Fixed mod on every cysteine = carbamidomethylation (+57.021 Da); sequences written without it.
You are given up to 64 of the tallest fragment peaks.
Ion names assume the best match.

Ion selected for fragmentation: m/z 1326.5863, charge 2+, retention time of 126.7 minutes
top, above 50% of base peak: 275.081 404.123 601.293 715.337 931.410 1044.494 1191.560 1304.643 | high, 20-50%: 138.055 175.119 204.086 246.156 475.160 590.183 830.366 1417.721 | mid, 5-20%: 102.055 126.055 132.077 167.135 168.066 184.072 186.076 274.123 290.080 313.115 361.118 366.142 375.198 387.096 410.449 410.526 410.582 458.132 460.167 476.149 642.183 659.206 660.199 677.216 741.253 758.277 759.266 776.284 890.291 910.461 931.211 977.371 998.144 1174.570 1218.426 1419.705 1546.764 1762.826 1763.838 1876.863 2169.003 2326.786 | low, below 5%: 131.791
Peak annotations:
175.119: y1
246.156: y2
375.198: y3
601.293: y5
715.337: y6
830.366: y7
931.410: y8
1044.494: y9
1191.560: y10
1304.643: y11
1417.721: y12
1546.764: y13
1762.826: y15
1876.863: y16
275.081: b2
404.123: b3
475.160: b4
590.183: b5
677.216: b6
776.284: b7
977.371: b9
387.096: b3-NH3
458.132: b4-NH3
659.206: b6-H2O
660.199: b6-NH3
758.277: b7-H2O
759.266: b7-NH3
1218.426: b11-NH3
290.080: internal CE
361.118: internal CEA
460.167: internal NSEE
102.055: imm E
1763.838: y15 isotope
Peptide matches: {"NCEADSVNSEEILFLTDNPEEAR": 0.99}
Elemental formula: C109H170N30O45S
Calculated mass: 2651.1657 Da
Mass error: -2.9 ppm
Explained intensity: 77%
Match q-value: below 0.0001
Protein: Enolase-phosphatase E1 (DPMN_088339, A0A9D4QWB2)
Residues: 211-233

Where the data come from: The sample analysed here came from Dreissena rostriformis bugensis. Experimental condition: material: digestive gland. Proteins were proteolysed with trypsin. Acquisition instrument: Q Exactive HF-X.